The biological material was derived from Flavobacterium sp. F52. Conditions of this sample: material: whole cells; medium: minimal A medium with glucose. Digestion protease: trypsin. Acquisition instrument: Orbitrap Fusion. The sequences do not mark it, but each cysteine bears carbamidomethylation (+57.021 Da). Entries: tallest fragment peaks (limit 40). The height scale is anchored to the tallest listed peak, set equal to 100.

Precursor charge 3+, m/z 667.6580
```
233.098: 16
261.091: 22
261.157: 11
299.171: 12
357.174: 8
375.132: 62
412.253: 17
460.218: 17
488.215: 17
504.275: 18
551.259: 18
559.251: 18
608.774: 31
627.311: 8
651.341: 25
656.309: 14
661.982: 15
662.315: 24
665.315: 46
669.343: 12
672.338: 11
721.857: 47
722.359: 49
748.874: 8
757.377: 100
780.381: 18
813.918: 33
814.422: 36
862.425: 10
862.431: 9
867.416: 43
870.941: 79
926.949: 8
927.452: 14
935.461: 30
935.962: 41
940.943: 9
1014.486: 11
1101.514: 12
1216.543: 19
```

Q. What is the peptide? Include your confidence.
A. MENLALIDSFSEFKDNK
Reliability: firm

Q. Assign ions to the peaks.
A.
* 261.091 = b2
* 261.157 = y2
* 299.171 = internal-NLA
* 357.174 = internal-ENL
* 375.132 = b3
* 412.253 = internal-NLAL
* 460.218 = a4
* 488.215 = b4
* 504.275 = y4
* 551.259 = y9^2
* 559.251 = b5
* 608.774 = y10^2
* 651.341 = y5
* 656.309 = y11-18^2
* 661.982 = parent-17^3
* 662.315 = parent-17^3 isotope
* 665.315 = y11^2
* 672.338 = b6
* 721.857 = y12^2
* 722.359 = y12^2 isotope
* 757.377 = y13^2
* 780.381 = y6
* 813.918 = y14^2
* 814.422 = y14^2 isotope
* 862.431 = y15-17^2
* 867.416 = y7
* 870.941 = y15^2
* 926.949 = y16-17^2
* 927.452 = y16-17^2 isotope
* 935.461 = y16^2
* 935.962 = y16^2 isotope
* 1014.486 = y8
* 1101.514 = y9
* 1216.543 = y10

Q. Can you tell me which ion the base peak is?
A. The peak at m/z 757.377 is y13^2: the last 13 residues (ALIDSFSEFKDNK), charge 2+.

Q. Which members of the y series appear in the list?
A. y2, y4, y5, y6, y7, y8, y9, y10, y11, y12, y13, y14, y15 and y16.

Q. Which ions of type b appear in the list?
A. b2, b3, b4, b5 and b6.

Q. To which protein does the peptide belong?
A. Transcription termination/antitermination protein NusA (nusA, A0A444VV84, Flavobacterium anhuiense), residues 1 to 17.